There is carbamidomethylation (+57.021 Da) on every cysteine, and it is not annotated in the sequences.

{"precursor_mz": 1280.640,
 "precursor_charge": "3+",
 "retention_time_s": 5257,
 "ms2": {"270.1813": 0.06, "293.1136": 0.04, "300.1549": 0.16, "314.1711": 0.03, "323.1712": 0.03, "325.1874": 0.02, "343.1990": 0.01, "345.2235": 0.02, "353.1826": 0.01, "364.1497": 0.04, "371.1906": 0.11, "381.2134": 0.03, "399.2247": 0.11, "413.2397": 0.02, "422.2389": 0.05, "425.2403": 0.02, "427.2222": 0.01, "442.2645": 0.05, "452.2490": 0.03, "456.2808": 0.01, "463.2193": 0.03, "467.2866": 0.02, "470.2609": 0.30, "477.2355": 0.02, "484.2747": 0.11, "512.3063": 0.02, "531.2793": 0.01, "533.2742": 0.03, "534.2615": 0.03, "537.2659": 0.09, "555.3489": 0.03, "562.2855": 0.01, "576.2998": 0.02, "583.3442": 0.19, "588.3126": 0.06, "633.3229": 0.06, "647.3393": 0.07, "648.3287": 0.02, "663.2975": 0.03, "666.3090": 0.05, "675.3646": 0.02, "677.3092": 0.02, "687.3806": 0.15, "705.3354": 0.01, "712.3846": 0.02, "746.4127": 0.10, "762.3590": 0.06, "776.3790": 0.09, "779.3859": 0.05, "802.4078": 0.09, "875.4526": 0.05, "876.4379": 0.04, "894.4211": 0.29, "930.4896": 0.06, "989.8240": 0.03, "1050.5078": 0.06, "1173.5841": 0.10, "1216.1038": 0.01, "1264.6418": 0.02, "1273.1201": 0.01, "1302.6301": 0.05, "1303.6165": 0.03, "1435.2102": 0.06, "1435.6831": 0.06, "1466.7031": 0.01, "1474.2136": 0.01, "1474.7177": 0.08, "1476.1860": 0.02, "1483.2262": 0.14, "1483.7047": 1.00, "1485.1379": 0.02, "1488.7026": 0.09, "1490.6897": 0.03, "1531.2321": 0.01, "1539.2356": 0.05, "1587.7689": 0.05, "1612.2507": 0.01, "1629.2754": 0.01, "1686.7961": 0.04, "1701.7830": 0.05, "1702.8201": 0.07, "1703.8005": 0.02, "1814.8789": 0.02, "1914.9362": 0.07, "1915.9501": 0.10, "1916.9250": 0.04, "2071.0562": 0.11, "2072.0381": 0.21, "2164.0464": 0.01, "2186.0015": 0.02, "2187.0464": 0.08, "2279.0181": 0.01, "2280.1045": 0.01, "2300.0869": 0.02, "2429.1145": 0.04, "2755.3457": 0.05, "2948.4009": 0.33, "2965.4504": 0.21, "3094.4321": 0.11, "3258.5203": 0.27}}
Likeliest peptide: AVVEAIYEPPQVDEIDGVTLNVWENEKDVNEVAR, near certain, 99%
PTMs: none | Theoretical neutral mass: 3838.8901 Da | Intensity explained: 49% | From protein: Nuclear protein localization protein 4 (SMACR_04337, A0A8S9A514) | Position in protein: 306-339 | Precursor neutral mass: 3838.898 Da
Fragment ions: 345.2235 is y3 | 588.3126 is y5 | 687.3806 is y6 | 802.4078 is y7 | 930.4896 is y8 | 1173.5841 is y10 | 1302.6301 is y11 | 1488.7026 is y12 | 1587.7689 is y13 | 1814.8789 is y15 | 1915.9501 is y16 | 2072.0381 is y18 | 2187.0464 is y19 | 2965.4504 is y26 | 1483.2262 is y26++ | 1629.2754 is y28++ | 270.1813 is b3 | 399.2247 is b4 | 470.2609 is b5 | 583.3442 is b6 | 746.4127 is b7 | 875.4526 is b8 | 2948.4009 is y26-NH3 | 1474.2136 is y26-H2O++ | 1474.7177 is y26-NH3++ | 1539.2356 is y27-NH3++ | 381.2134 is b4-H2O | 452.2490 is b5-H2O | 442.2645 is a5 | 555.3489 is a6 | 293.1136 is int(YE) | 300.1549 is int(VEA) | 314.1711 is int(EAI) | 323.1712 is int(PPQ) | 325.1874 is int(PQV) | 343.1990 is int(KDV) | 413.2397 is int(VEAI) | 422.2389 is int(PPQV) | 477.2355 is int(EAIY) | 537.2659 is int(PPQVD) | 666.3090 is int(PPQVDE)

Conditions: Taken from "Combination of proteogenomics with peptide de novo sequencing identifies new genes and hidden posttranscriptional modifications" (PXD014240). Sample species: Sordaria macrospora. Conditions of this sample: strain: R19027 (wild type); genotype: wild type; genome: PRJNA391581; material: mycelium; time: 7 days; medium: BMM liquid medium; method: trypsin digestion, pH 8. Proteolysis: trypsin.